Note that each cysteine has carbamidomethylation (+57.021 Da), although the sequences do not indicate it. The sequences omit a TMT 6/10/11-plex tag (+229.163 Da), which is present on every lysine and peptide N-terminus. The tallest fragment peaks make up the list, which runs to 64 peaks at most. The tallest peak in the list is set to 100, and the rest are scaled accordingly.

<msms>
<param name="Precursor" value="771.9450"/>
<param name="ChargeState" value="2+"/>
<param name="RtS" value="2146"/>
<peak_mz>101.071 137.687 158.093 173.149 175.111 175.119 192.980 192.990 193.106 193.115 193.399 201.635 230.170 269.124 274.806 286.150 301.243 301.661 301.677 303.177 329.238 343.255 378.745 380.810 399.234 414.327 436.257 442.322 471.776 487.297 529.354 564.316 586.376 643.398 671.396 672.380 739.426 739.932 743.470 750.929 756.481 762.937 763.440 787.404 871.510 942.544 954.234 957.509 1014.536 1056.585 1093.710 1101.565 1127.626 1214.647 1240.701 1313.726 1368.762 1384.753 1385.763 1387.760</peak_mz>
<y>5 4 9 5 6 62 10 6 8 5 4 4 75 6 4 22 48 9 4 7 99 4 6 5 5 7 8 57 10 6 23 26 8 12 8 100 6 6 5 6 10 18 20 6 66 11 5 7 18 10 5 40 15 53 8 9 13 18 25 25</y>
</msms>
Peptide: VLSGGLDANALQR
Confidence: 0.99
Mods: only the fixed ones
Elemental formula: C63[13C]4H116N19[15N]O21
Monoisotopic mass: 1541.8728 Da
Share of listed intensity explained: 77%
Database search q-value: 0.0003
Organism: Oceanidesulfovibrio marinus
Identified fragments: y1 at 175.119, y2 at 303.177, y4 at 487.297, y6 at 672.380, y7 at 787.404, y9 at 957.509, y10 at 1014.536, y11 at 1101.565, y12 at 1214.647, b1 at 329.238, b2 at 442.322, b3 at 529.354, b4 at 586.376, b5 at 643.398, b6 at 756.481, b7 at 871.510, b8 at 942.544, b9 at 1056.585, b10 at 1127.626, b11 at 1240.701, b12 at 1368.762, y1-NH3 at 158.093, y2-NH3 at 286.150, y3-NH3 at 399.234, a1 at 301.243, a2 at 414.327, precursor-H2O++ at 762.937, Imm-Q at 101.071, whole tag at 230.170, precursor-H2O++ isotope at 763.440

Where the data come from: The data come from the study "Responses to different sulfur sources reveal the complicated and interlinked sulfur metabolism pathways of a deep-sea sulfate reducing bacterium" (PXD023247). Organism(s): Oceanidesulfovibrio marinus. Experimental condition: run type: fraction series; strain: CS1; material: cells. Protease used: trypsin. Mass spectrometer Q Exactive Plus, fragmentation HCD.